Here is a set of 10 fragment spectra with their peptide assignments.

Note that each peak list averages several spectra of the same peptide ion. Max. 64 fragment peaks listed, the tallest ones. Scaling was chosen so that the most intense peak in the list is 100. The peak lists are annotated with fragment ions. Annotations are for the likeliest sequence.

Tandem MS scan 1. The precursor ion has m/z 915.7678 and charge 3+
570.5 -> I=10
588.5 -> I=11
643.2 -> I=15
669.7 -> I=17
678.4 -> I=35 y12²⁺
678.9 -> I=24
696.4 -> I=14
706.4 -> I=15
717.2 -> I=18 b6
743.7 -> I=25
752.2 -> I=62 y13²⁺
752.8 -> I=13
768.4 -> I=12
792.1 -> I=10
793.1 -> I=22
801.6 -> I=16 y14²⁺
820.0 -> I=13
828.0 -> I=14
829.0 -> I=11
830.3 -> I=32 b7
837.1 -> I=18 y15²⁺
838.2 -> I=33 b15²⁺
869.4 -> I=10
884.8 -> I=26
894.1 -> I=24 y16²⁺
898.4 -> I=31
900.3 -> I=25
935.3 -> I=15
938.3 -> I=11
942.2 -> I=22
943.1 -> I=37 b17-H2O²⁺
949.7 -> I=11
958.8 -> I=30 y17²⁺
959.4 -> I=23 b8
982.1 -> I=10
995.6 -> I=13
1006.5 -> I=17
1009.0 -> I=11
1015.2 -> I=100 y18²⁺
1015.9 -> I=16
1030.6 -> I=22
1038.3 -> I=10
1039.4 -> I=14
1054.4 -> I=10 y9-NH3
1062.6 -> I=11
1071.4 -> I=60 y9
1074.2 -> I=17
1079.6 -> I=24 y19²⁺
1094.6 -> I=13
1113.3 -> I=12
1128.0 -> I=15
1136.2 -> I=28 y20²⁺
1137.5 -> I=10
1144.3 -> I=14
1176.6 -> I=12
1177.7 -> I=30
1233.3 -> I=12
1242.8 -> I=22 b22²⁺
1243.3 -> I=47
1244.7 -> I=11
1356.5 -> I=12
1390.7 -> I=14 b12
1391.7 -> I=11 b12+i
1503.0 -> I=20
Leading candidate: DTEELELENAVFGNINNFSSFLDK
Posterior probability: 90%
Chemical formula: C121H181N29O44; Calculated mass: 2744.2817 Da; Residues whose order the peaks leave open: D1-E4, G13-I15, N16-L22, D23-K24

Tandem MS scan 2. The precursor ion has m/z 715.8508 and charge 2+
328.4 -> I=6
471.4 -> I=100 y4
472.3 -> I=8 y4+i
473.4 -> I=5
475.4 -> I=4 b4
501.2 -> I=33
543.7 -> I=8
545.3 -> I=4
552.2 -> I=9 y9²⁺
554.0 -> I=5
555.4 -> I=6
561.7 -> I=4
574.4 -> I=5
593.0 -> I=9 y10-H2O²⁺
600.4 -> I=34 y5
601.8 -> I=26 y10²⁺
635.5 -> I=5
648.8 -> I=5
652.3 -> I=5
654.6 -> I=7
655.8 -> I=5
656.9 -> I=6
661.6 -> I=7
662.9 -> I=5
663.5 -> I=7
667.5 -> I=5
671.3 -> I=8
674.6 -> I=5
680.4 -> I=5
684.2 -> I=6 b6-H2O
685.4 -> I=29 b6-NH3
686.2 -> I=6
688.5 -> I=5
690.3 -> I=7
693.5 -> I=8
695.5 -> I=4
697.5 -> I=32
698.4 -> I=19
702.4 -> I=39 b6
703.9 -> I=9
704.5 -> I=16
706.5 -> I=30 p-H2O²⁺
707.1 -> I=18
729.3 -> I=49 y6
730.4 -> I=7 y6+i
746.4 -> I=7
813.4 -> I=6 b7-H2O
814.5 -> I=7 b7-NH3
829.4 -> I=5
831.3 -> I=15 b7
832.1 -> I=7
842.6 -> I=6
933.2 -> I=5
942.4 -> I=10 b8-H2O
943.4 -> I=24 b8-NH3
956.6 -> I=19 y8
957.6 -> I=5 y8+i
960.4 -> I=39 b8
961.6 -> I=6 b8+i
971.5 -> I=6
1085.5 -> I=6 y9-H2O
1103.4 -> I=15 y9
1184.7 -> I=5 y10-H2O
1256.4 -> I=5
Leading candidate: DLVM(+15.99)NIEEPQAR
Posterior probability: 99%
Chemical formula: C59H99N17O22S; Calculated mass: 1429.6871 Da; Residues whose order the peaks leave open: D1-L2, N5-I6, P9-R12

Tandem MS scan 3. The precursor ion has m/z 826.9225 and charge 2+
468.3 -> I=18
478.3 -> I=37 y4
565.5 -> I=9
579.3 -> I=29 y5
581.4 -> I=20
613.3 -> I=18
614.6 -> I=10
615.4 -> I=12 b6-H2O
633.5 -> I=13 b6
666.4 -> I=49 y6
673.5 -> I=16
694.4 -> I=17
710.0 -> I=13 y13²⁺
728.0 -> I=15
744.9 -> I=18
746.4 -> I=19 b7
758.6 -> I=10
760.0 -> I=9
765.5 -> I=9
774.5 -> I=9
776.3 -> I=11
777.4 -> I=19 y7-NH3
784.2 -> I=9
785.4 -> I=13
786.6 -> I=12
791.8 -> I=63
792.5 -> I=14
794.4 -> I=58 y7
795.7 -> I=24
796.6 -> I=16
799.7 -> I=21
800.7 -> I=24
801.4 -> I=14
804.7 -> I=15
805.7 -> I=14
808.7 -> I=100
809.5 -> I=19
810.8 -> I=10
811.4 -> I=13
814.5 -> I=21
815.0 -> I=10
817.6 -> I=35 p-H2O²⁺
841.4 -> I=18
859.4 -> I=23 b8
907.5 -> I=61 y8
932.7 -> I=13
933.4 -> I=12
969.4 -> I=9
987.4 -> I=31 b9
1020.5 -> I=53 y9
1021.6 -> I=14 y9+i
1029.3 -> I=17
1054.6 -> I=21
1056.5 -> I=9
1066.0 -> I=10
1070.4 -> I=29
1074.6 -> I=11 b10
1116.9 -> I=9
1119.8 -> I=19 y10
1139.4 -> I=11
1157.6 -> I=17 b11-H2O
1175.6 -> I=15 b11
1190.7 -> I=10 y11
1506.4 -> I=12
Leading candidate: FSVEAVLLQSTSEDK
Posterior probability: 99%
Chemical formula: C72H117N17O27; Calculated mass: 1651.8305 Da; Residues whose order the peaks leave open: F1-S2, V3-E4, S12-K15

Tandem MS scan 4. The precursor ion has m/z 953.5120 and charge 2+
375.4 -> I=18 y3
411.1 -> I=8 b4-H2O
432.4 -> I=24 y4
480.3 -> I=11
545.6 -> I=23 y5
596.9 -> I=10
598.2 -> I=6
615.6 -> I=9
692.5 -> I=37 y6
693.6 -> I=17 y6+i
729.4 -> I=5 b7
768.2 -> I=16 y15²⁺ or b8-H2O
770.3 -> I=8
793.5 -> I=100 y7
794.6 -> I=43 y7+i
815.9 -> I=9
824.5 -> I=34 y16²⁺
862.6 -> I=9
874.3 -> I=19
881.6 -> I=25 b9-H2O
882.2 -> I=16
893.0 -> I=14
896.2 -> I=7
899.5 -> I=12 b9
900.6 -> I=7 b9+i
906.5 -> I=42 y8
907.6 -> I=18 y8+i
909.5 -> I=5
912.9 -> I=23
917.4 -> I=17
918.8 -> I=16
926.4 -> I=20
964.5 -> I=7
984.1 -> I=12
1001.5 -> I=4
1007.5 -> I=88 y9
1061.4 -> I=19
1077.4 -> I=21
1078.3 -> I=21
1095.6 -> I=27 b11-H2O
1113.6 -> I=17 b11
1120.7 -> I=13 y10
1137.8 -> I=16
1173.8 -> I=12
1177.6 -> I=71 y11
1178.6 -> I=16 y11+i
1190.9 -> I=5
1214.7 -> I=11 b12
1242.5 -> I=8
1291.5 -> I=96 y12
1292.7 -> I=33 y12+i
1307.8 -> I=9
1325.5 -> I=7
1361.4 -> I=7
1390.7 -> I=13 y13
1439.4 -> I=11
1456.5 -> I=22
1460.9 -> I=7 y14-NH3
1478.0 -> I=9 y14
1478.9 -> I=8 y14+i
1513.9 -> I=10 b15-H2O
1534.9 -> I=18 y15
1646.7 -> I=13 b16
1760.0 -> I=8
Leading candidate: EELGSVNGLTITFIGDLK
Posterior probability: 99%
Chemical formula: C85H140N20O29; Calculated mass: 1905.0095 Da; Residues whose order the peaks leave open: L17-K18

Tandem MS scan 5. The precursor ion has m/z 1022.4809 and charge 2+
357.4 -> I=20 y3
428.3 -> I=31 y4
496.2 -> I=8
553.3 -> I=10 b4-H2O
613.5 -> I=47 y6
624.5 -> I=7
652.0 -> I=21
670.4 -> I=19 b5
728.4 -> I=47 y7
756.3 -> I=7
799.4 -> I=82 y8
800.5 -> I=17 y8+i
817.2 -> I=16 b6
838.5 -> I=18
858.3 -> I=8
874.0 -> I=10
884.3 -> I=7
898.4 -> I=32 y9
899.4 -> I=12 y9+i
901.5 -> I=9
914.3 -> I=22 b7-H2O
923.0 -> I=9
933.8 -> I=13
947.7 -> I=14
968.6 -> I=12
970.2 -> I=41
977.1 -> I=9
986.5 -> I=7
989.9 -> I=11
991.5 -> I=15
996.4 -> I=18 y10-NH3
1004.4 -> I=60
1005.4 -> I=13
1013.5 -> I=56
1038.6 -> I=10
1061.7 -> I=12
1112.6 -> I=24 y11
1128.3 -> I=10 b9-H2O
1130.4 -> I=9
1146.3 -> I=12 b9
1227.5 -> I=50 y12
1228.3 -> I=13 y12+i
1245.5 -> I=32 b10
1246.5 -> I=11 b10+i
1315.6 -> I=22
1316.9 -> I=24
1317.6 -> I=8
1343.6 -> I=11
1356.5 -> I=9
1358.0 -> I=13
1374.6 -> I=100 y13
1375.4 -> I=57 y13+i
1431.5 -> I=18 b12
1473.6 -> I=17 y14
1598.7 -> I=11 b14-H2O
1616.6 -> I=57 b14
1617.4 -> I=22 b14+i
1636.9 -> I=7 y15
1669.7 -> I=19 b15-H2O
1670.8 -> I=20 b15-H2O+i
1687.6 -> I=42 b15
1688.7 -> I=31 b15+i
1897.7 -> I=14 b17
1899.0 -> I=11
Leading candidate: EYDYVFDVDVADGQAPLK
Posterior probability: 99%
Chemical formula: C93H134N20O32; Calculated mass: 2042.9473 Da; Residues whose order the peaks leave open: E1-D3, V8-D9, G13-Q14, P16-L17

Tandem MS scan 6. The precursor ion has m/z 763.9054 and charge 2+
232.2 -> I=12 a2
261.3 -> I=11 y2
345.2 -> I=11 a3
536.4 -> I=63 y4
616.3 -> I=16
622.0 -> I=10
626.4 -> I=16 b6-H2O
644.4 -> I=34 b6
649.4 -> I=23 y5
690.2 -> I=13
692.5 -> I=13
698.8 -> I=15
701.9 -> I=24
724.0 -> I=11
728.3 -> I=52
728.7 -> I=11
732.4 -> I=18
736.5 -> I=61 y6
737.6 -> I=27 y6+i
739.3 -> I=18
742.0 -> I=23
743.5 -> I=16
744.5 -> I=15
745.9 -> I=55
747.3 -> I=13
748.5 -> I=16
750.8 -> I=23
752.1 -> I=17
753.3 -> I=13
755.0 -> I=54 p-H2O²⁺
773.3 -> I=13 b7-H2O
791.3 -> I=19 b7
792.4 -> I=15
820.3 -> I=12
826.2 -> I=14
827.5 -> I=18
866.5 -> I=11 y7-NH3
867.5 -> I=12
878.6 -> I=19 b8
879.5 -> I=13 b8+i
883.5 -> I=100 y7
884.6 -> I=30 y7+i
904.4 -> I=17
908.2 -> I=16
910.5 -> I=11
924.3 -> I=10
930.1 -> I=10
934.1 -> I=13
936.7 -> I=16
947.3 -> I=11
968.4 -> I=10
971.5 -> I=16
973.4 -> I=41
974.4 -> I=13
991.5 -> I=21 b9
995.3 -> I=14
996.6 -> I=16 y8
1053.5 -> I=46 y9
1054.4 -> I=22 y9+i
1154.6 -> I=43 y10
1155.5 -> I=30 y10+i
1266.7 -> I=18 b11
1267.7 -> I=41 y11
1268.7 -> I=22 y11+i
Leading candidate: C(+57.02)VITGIFSIFQNK
Posterior probability: 99%
Chemical formula: C70H111N17O19S; Calculated mass: 1525.7963 Da; Residues whose order the peaks leave open: C1-V2, F10-Q11, N12-K13

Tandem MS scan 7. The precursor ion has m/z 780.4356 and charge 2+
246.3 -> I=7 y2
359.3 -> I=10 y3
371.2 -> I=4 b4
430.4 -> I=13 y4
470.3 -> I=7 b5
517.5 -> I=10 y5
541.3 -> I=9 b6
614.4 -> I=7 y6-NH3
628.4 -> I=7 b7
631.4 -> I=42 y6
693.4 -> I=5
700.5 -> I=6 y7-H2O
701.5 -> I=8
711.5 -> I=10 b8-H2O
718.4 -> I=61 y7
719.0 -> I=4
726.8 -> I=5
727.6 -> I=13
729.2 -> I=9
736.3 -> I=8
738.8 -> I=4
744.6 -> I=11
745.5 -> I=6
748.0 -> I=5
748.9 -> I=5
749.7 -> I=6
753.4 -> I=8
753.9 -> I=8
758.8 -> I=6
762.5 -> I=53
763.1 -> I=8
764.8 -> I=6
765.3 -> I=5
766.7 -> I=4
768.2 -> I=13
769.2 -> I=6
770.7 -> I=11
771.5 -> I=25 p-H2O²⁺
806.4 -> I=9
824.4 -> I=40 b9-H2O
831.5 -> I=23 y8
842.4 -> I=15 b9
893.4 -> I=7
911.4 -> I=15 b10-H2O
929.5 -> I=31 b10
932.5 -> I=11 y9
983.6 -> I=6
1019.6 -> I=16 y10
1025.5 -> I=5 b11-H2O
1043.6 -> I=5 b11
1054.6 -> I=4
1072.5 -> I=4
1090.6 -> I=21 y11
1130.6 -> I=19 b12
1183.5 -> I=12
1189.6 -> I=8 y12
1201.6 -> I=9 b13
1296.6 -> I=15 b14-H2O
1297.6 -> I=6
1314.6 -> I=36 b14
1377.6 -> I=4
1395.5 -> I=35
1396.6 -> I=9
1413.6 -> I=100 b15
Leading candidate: DAALVASTISNSALVK
Posterior probability: 99%
Chemical formula: C67H118N18O24; Calculated mass: 1558.8566 Da; Residues whose order the peaks leave open: D1-L4

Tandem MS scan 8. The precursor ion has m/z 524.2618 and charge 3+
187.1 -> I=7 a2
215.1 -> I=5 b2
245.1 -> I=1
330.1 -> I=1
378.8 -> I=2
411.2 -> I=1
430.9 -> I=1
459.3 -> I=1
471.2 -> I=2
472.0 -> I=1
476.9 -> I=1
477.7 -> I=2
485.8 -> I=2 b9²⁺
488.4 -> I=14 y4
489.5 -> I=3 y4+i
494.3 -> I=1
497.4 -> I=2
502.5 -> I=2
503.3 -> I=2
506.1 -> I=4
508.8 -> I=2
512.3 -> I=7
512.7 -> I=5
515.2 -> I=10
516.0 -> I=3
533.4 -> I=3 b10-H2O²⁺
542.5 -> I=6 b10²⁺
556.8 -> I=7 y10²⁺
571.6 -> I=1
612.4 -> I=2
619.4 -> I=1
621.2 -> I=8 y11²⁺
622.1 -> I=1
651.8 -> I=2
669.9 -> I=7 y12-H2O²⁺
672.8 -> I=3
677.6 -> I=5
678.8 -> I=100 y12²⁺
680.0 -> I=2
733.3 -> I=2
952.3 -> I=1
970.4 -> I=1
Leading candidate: DVDEASDHTISLIR
Posterior probability: 90%
Chemical formula: C65H107N19O26; Calculated mass: 1569.7635 Da; Residues whose order the peaks leave open: D1-V2, A5-T9, S11-R14

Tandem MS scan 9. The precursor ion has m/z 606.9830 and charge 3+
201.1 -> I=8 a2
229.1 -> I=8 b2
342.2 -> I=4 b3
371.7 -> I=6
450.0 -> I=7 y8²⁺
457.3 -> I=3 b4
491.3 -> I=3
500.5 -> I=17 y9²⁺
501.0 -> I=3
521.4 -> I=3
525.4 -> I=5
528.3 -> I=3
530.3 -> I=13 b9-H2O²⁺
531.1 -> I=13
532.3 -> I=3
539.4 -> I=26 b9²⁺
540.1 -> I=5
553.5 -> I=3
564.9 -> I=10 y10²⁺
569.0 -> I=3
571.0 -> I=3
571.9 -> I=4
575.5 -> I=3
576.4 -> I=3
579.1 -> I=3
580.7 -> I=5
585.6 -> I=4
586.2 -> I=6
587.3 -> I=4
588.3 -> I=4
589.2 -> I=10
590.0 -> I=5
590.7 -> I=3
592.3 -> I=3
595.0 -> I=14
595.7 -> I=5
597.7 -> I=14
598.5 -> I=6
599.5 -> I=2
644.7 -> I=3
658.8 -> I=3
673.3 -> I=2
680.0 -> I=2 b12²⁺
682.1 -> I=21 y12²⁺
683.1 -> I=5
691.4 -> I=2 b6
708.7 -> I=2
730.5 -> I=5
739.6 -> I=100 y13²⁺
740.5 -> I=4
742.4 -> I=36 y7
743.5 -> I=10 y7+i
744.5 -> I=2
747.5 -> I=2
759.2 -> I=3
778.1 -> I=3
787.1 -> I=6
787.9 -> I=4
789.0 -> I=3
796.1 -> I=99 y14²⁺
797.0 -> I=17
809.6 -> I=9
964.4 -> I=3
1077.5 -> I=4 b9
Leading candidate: DLIDFSETRPLAQASR
Posterior probability: 99%
Chemical formula: C78H127N23O27; Calculated mass: 1817.9272 Da; Residues whose order the peaks leave open: D1-L2, F5-S6, P10-A12, Q13-R16

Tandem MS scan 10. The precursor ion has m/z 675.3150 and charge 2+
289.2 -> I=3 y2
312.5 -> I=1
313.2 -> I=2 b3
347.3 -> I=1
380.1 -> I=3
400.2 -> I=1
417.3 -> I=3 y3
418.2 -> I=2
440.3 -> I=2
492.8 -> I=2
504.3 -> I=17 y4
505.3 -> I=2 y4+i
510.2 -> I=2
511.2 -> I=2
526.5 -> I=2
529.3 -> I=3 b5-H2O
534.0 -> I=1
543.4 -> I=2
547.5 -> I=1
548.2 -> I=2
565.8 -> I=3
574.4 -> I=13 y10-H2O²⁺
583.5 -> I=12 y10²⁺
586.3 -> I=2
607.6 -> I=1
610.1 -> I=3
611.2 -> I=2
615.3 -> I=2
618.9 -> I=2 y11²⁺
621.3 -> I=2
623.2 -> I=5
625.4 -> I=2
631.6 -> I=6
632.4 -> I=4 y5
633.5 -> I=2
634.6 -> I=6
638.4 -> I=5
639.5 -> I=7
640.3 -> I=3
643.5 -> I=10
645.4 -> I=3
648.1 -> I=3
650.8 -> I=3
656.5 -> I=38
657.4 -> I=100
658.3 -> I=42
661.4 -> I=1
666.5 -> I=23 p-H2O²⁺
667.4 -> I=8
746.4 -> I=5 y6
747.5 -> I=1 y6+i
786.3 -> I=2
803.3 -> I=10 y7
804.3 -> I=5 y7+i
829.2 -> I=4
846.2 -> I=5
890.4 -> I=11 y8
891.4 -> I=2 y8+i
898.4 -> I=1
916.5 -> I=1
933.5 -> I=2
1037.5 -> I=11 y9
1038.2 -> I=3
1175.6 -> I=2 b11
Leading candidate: IAQM(+15.99)SGNQSQNR
Posterior probability: 99%
Chemical formula: C51H88N20O21S; Calculated mass: 1348.6154 Da; Residues whose order the peaks leave open: none

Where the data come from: The origin of the sample is Schizosaccharomyces pombe. MS2 fragmentation method: CID. The fragment scans are low resolution (about ±0.5 m/z).